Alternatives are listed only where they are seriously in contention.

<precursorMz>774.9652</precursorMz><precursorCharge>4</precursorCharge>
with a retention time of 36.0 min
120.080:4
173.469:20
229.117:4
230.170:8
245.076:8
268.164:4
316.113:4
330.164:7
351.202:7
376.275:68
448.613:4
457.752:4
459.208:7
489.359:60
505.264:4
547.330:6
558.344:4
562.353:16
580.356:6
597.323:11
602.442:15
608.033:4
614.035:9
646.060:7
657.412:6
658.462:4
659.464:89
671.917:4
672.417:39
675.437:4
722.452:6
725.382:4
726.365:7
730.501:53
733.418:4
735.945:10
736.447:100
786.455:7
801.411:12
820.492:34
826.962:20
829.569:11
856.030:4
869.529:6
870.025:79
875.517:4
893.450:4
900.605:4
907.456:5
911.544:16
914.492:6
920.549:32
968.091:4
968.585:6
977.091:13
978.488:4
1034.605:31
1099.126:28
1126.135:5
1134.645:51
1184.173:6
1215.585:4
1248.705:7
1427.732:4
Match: (+229.16)-QSIVESLK(+229.16)QPAVTLDEAVAGLLK(+229.16)
Probability correct: 0.99
Modified residues: a TMT 6/10/11-plex tag on the N-terminus, a TMT 6/10/11-plex tag on K8 and a TMT 6/10/11-plex tag on K23 | Molecular formula: C131[13C]12H245N30[15N]3O41 | Calculated mass: 3095.8414 Da | Precursor mass error: -3.1 ppm | Neutral mass: 3095.832 Da
Peak annotations: 376.275 y1; 489.359 y2; 602.442 y3; 659.464 y4; 730.501 y5; 829.569 y6; 900.605 y7; 558.344 b3; 657.412 b4; 786.455 b5; 672.417 b8^2; 736.447 b9^2; 820.492 b11^2; 870.025 b12^2; 920.549 b13^2; 977.091 b14^2; 1034.605 b15^2; 1099.126 b16^2; 1134.645 b17^2; 1184.173 b18^2; 911.544 b13-18^2; 968.091 b14-18^2; 968.585 b14-17^2; 1126.135 b17-17^2; 229.117 int VE; 245.076 int DE; 268.164 int PAV; 316.113 int DEA; 330.164 int ESL; 459.208 int TLDE; 597.323 int PAVTLD; 230.170 tag ion

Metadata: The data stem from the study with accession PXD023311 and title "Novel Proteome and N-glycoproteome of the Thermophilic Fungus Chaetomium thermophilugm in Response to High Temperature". Taxon: Thermochaetoides thermophila. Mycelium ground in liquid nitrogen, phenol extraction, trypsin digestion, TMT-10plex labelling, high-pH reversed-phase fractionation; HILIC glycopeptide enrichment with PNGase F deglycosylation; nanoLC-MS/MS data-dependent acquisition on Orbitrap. Conditions of this sample: strain: CGMCC 3.17990; material: mycelium; medium: CCM medium; time: 3 days growth; temperature: 30, 50 and 55 °C mixed in one TMT set; fraction: 2. Cleaved with trypsin. Recorded with HCD fragmentation (instrument: Q Exactive Plus).